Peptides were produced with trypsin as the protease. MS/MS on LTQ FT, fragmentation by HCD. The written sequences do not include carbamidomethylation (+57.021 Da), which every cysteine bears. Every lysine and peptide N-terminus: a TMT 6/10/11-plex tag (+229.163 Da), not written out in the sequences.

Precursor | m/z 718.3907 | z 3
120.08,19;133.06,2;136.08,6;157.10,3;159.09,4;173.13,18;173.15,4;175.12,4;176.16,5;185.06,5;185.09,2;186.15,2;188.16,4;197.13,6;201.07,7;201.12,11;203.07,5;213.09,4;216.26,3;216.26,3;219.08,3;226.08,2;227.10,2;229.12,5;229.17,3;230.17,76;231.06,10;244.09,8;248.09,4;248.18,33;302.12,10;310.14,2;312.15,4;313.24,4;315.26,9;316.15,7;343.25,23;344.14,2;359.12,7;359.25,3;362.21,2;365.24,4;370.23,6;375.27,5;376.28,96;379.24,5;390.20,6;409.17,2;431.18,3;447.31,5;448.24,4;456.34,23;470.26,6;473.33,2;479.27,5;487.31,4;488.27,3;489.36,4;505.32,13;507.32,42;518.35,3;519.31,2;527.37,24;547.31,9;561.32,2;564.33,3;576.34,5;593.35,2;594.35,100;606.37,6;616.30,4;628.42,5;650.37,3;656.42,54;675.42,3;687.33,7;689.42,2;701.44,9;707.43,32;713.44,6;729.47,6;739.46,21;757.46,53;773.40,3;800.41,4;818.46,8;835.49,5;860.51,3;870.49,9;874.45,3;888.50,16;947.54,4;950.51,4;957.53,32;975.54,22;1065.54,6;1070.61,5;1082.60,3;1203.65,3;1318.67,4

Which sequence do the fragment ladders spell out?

The uncharged mass of the precursor at m/z 718.3907 (3+) is 2152.150 Da.

y series (read from the C-terminus; start 19.018, water plus a proton):
y1 376.28: +357.26 = K(+229.16)
y2 507.32: +131.04 = M
y3 594.35: +87.03 = S
y4 707.43: +113.08 = L/I
y5 835.49: +128.06 = Q
y6 950.51: +115.02 = D
y7 1065.54: +115.03 = tentatively D
MH+ - last y ion: 1087.62 = an unresolved gap

The b ions, taken from the N-terminus, build up from a proton (1.007):
b1 343.25: +342.24 = L/I with the terminal +229.16
b2 456.34: +113.09 = L/I
b3 527.37: +71.03 = A
b4 656.42: +129.05 = E
b5 757.46: +101.04 = T
b6 888.50: +131.04 = M
b7 975.54: +87.04 = S
b9 1203.65: +228.11 = perhaps D + L/I, or E + V, or M + P (order unknown)
b10 1318.67: +115.02 = D

Given the precursor mass, the b ion at 975.54 and the y ion at 1065.54 break bonds that are 113.08 apart: L/I

Combined: LLAETMSL[gap 115.03]DQLSMK. These steps give only the mass of each gap. I and L are not distinguished.

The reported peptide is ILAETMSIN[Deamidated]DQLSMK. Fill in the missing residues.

115.03 Da is N[Deamidated], whose residues add up to 115.027.
Peptide mass: 2152.153 Da (calculated).

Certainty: secure, 99%
Peak identities: 173.13 is int. SI-CO; 201.07 is int. MS-H2O; 201.12 is int. SI; 203.07 is int. N[Deamidated]D-CO; 219.08 is int. MS; 229.12 is int. IN[Deamidated]; 230.17 is whole tag; 231.06 is int. N[Deamidated]D; 244.09 is int. DQ; 315.26 is a1; 316.15 is int. SIN[Deamidated]; 343.25 is b1; 344.14 is int. IN[Deamidated]D; 359.12 is int. N[Deamidated]DQ; 359.25 is y1-NH3; 376.28 is y1; 431.18 is int. SIN[Deamidated]D; 456.34 is b2; 507.32 is y2; 527.37 is b3; 576.34 is y3-H2O; 594.35 is y3; 628.42 is a4; 656.42 is b4; 689.42 is y4-H2O; 707.43 is y4; 729.47 is a5; 739.46 is b5-H2O; 757.46 is b5; 818.46 is y5-NH3; 835.49 is y5; 860.51 is a6; 870.49 is b6-H2O; 888.50 is b6; 947.54 is a7; 950.51 is y6; 957.53 is b7-H2O; 975.54 is b7; 1065.54 is y7; 1070.61 is b8-H2O; 1203.65 is b9; 1318.67 is b10